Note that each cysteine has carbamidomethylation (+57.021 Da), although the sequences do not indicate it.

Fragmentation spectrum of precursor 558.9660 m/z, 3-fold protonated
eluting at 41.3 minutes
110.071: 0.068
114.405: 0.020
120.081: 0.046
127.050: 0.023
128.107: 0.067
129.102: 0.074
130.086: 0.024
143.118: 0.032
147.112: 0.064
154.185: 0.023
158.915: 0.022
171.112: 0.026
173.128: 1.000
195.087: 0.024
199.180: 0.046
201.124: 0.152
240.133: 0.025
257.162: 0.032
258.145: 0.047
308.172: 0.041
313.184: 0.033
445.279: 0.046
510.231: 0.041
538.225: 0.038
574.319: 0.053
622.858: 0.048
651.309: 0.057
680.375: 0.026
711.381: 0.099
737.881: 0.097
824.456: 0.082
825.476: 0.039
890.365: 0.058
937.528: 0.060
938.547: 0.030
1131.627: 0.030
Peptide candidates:
1. SIDDIGHLIHEGLQK	99%
Modifications: none; Formula: C73H119N21O24; Monoisotopic mass: 1673.8737 Da; Error: +1.5 ppm; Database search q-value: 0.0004; Taxon: Homo sapiens; Neutral mass: 1673.876 Da; Residues the ladder does not order: S1-I2, G6-H7, G12-Q14
Peak assignments:
147.112 → y1
445.279 → y4
574.319 → y5
711.381 → y6
824.456 → y7
937.528 → y8
1131.627 → y10
622.858 → y11^2+
680.375 → y12^2+
737.881 → y13^2+
201.124 → b2
129.102 → y1-18
130.086 → y1-17
257.162 → y2-18
258.145 → y2-17
173.128 → a2
143.118 → internal-IG-28
171.112 → internal-IG
195.087 → internal-GH
308.172 → internal-IGH
110.071 → H immonium

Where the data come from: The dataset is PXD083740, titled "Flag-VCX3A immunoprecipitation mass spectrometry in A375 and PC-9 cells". The sample was prepared from Homo sapiens. For digestion, trypsin was used. Fragmentation: HCD; instrument: Q Exactive HF.